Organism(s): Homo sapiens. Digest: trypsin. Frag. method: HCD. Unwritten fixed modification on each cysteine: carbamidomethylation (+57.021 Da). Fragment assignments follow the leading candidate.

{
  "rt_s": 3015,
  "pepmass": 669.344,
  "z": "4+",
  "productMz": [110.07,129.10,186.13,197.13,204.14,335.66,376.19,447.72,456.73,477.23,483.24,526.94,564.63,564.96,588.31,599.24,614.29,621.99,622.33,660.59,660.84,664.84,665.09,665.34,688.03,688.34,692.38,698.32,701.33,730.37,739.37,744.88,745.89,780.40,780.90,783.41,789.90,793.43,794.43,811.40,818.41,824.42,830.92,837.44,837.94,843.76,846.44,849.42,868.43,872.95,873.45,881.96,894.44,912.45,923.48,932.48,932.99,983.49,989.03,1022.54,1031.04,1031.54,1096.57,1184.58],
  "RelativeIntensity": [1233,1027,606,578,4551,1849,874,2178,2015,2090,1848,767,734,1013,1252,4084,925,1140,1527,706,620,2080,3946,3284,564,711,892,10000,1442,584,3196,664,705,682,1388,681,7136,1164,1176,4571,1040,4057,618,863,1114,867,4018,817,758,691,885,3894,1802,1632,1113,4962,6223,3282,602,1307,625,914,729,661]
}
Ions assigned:
  204.14 y2 +GK
  376.19 y4 +GD
  477.23 y5 +T
  614.29 y6 +H
  701.33 y7 +S
  1184.58 y11
  739.37 y13 2+ +HR
  789.90 y14 2+ +T
  526.94 y14 3+
  846.44 y15 2+ +L
  564.63 y15 3+
  881.96 y16 2+ +A
  588.31 y16 3+
  932.48 y17 2+ +T
  621.99 y17 3+
  989.03 y18 2+ +I
  599.24 b5
  698.32 b6 +V
  811.40 b7 +I
  912.45 b8 +T
  456.73 b8 2+
  983.49 b9 +A
  1096.57 b10 +L
  745.89 b13 2+ +THR
  794.43 b14 2+ +P
  1031.04 b18 2+
  824.42 b22 3+
  129.10 y1-H2O
  186.13 y2-H2O
  730.37 y13-H2O 2+
  780.90 y14-H2O 2+
  837.44 y15-H2O 2+
  872.95 y16-H2O 2+
  873.45 y16-NH3 2+
  923.48 y17-H2O 2+
  894.44 b8-H2O
  447.72 b8-H2O 2+
  483.24 b9-H2O 2+
  783.41 a7
  664.84 precursor-H2O 4+
  665.09 precursor-NH3 4+
  110.07 Imm-H
  564.96 y15 3+ isotope
  622.33 y17 3+ isotope
  665.34 precursor-NH3 4+ isotope
  837.94 y15-H2O 2+ isotope
  932.99 y17 2+ isotope
  1031.54 b18 2+ isotope
Ranked matches:
1. [-17.0265]-QTDRDVITALTHRPWSLSHTGDGK (very high, 99%)
Calculated mass: 2673.3259 Da; Matched intensity: 88%; From protein: Glycerophosphodiester phosphodiesterase 1 (GDE1, Q9NZC3); Residues: 215-238; Neutral mass: 2673.347 Da